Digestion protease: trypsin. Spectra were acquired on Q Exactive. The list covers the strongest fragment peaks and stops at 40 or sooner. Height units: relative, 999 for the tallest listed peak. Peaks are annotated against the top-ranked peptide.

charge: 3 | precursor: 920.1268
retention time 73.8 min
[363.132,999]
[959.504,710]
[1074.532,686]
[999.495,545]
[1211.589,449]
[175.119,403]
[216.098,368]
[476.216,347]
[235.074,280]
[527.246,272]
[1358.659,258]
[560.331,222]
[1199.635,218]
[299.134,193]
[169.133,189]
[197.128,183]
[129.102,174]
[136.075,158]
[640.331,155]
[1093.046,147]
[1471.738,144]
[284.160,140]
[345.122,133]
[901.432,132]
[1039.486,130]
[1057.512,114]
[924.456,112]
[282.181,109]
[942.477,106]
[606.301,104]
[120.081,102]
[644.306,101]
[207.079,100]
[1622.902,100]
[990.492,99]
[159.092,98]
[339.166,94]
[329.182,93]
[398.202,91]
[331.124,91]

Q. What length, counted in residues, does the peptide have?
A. Residues: 24.

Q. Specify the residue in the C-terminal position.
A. Arginine, R.

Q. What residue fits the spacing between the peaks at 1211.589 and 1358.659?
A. The peaks are 147.070 apart, matching phenylalanine (F) with residue mass 147.068.

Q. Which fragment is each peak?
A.
175.119: y1+
560.331: y4+
959.504: y8+
1074.532: y9+
1211.589: y10+
606.301: y10++
1358.659: y11+
1471.738: y12+
901.432: y15++
999.495: y17++
235.074: b2+
363.132: b3+
476.216: b4+
942.477: y8-NH3+
1057.512: y9-NH3+
990.492: y17-H2O++
299.134: b3-CH4SO+
345.122: b3-H2O+
644.306: b6-H2O+
207.079: a2+
169.133: int VP-CO
197.128: int VP
216.098: int SQ
284.160: int SVP
329.182: int SQL
331.124: int SNE
398.202: int PVSN
527.246: int PVSNE
640.331: int PVSNEL
120.081: immonium F
159.092: immonium W

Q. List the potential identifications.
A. M[Oxidation]SQLVSVPVSNELFHN[Deamidated]GNVEAWKR
Reliability: 99%